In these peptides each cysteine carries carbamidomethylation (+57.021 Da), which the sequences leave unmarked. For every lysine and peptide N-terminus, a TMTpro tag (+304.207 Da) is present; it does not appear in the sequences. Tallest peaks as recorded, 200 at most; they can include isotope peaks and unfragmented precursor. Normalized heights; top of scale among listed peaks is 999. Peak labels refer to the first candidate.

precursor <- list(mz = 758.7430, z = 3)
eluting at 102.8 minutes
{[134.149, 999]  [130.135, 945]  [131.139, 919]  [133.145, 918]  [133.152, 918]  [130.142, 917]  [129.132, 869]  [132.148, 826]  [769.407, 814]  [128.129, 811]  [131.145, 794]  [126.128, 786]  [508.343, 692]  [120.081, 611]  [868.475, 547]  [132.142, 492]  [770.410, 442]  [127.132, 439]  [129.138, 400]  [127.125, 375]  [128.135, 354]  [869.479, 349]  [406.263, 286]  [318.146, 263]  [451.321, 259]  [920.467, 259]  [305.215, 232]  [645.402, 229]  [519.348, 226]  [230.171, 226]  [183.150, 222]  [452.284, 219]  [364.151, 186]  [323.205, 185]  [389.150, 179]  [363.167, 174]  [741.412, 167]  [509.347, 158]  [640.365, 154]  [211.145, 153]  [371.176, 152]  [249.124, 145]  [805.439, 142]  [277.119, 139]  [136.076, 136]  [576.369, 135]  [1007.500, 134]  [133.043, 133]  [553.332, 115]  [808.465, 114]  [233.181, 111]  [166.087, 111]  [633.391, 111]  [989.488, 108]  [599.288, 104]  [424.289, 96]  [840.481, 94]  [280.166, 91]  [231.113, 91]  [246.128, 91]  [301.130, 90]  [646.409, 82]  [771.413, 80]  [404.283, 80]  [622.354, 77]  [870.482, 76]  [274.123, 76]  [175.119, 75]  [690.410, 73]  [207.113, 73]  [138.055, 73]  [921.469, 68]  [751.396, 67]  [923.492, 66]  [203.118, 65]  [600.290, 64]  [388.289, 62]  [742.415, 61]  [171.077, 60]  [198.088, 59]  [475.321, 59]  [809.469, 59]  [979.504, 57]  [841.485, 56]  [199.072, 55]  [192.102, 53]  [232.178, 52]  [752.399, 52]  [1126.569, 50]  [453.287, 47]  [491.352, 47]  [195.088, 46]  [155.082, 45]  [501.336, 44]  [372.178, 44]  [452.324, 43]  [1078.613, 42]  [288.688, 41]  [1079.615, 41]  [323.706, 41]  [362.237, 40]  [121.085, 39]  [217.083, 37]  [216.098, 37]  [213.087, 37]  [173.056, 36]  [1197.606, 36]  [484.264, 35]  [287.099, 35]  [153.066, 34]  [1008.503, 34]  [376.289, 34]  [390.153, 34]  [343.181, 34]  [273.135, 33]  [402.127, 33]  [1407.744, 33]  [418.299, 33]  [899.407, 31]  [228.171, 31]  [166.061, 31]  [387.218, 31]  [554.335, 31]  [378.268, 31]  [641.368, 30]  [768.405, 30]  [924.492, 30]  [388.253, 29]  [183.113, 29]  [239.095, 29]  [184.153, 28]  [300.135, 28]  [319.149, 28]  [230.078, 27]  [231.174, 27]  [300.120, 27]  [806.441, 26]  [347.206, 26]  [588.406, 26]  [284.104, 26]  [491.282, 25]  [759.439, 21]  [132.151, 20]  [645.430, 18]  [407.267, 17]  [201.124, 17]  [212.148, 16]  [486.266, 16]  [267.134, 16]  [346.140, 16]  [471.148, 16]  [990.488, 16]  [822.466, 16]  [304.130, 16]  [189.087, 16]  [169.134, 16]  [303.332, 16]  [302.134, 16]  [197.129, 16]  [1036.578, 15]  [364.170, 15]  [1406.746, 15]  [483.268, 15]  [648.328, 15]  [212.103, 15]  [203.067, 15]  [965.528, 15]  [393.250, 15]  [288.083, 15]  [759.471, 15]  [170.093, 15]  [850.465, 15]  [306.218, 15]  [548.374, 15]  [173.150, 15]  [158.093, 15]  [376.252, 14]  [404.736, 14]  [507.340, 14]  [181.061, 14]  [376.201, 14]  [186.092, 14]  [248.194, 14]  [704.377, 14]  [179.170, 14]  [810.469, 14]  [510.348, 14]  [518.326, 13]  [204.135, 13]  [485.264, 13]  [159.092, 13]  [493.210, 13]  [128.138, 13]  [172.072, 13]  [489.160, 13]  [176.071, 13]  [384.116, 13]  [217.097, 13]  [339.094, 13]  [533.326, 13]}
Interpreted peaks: 120.081 (F immonium), 121.085 (F immonium 13C), 126.128 (reporter ion), 127.125 (reporter ion), 127.132 (reporter ion), 128.129 (reporter ion), 128.135 (reporter ion), 128.138 (reporter ion), 129.132 (reporter ion), 129.138 (reporter ion), 130.135 (reporter ion), 130.142 (reporter ion), 131.139 (reporter ion), 131.145 (reporter ion), 132.142 (reporter ion), 132.148 (reporter ion), 132.151 (reporter ion), 133.043 (C(cam) immonium), 133.145 (reporter ion), 133.152 (reporter ion), 134.149 (reporter ion), 136.076 (Y immonium), 305.215 (whole tag), 306.218 (whole tag 13C), 323.205 (y3 2+), 323.706 (y3 2+ 13C), 371.176 (PIC internal), 372.178 (PIC internal 13C), 389.150 (CLD internal), 390.153 (CLD internal 13C), 404.736 (y4 2+), 424.289 (a1), 451.321 (y1), 452.284 (b1), 452.324 (y1 13C), 453.287 (b1 13C), 508.343 (y2), 509.347 (y2 13C), 510.348 (y2 13C2), 553.332 (b2), 554.335 (b2 13C), 599.288 (PICLD internal), 600.290 (PICLD internal 13C), 622.354 (b3-H2O), 640.365 (b3), 641.368 (b3 13C), 645.402 (y3), 646.409 (y3 13C), 741.412 (a4), 742.415 (a4 13C), 751.396 (b4-H2O), 752.399 (b4-H2O 13C), 769.407 (b4), 770.410 (b4 13C), 771.413 (b4 13C2), 808.465 (y4), 809.469 (y4 13C), 810.469 (y4 13C2), 840.481 (a5), 841.485 (a5 13C), 850.465 (b5-H2O), 868.475 (b5), 869.479 (b5 13C), 870.482 (b5 13C2), 923.492 (y5), 924.492 (y5 13C), 965.528 (b6), 1036.578 (y6), 1078.613 (b7), 1079.615 (b7 13C), 1406.746 (y9)
ID: FTSEVPICLDYHGK
How sure: 99%
Modifications: only the fixed ones; Elemental formula: C91[13C]14H162N20[15N]4O29S; Theoretical neutral mass: 2273.2011 Da; Mass error: +2.7 ppm; Explained intensity: 74%; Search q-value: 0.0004; Protein match: Autophagy related 2A (Atg2a, A0A8I6A310); Protein positions: 1675-1688; Organism: Rattus norvegicus; Observed mass: 2273.207 Da; Residues whose order the peaks leave open: none

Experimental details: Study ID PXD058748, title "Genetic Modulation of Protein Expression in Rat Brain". Sample origin: Rattus norvegicus. The sample: material: whole brain. Digestion was done with trypsin. Fragment spectra were generated by HCD and measured on Orbitrap Fusion.